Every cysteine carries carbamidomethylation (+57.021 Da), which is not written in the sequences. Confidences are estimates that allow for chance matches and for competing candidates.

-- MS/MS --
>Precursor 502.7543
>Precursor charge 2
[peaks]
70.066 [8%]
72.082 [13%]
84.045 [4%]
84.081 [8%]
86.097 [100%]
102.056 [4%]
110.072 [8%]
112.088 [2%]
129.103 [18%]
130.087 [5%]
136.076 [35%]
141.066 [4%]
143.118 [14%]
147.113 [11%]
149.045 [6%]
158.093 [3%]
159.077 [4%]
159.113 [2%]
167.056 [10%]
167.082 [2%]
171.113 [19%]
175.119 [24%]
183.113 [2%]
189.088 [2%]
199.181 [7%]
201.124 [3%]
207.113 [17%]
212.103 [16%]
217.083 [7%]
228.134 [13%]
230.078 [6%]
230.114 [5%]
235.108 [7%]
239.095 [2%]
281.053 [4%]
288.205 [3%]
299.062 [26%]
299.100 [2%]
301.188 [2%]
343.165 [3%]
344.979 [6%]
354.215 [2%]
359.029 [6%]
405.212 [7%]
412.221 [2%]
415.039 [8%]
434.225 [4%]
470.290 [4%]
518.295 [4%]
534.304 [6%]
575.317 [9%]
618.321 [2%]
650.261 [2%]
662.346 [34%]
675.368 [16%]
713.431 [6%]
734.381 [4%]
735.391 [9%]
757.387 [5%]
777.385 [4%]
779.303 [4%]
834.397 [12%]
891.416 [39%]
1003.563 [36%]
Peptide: LGGDSGLTER, probability 0.99
Molecular formula: C40H69N13O17 | Calculated monoisotopic mass: 1003.4934 Da | Precursor error: +0.6 ppm | Backbone bonds with an ion: 8 of 9 | From protein: 6-phosphofructo-2-kinase domain-containing protein (SMACR_02421, A0A8S8ZI60) | Species: Sordaria macrospora | Measured neutral mass: 1003.494 Da
Assigned peaks:
* 175.119 = y1
* 405.212 = y3
* 518.295 = y4
* 575.317 = y5
* 662.346 = y6
* 777.385 = y7
* 834.397 = y8
* 891.416 = y9
* 171.113 = b2
* 228.134 = b3
* 343.165 = b4
* 158.093 = y1-NH3
* 143.118 = a2
* 230.078 = GGD internal
* 84.045 = immonium E-H2O
* 86.097 = immonium L/I
* 102.056 = immonium E
* 112.088 = immonium R-NH3

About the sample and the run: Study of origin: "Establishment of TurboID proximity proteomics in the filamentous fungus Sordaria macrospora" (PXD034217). The sample was taken from Sordaria macrospora. The sample: material: mycelium; medium: Sordaria Westergaard's medium with 50 nM biotin and 40 mg/L arginine; time: 4 days growth; treatment: biotin boost 10 µM, 30 min; extract: biotin affinity purification (Strep-Tactin). Protease: trypsin. Note that the instrument was Q Exactive HF. Fragments with a clear isotope pattern were recalculated as singly charged ions.